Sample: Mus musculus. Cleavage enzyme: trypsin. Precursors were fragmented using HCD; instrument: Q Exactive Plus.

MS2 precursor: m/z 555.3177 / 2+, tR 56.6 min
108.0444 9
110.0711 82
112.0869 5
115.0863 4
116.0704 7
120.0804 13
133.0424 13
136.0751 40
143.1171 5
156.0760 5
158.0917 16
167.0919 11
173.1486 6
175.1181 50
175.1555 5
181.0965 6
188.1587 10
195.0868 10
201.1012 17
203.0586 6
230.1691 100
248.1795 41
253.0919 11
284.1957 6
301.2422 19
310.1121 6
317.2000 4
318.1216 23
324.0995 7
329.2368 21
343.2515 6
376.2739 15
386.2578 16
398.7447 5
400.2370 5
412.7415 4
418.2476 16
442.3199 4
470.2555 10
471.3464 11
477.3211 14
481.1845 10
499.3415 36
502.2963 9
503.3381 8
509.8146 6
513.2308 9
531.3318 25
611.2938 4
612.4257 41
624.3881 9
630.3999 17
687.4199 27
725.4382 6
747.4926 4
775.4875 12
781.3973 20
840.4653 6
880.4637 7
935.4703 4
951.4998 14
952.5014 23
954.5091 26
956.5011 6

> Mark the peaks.
ion	m/z
y1	175.1181
y4	611.2938
y6	781.3973
b1	329.2368
b2	386.2578
b3	499.3415
b4	612.4257
b5	775.4875
y1-NH3	158.0917
y2-NH3	318.1216
y3-NH3	481.1845
a1	301.2422
a3	471.3464
a5	747.4926
GIL internal	284.1957
imm(R-NH3)	112.0869
imm(C(cam))	133.0424
imm(Y)	136.0751
whole tag	230.1691

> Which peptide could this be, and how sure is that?
1) (tmt)-VGILYC(cam)R	0.99

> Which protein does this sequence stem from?
Signal-induced proliferation-associated protein 1 (Sipa1, Q5DTP8), residues 392 to 398.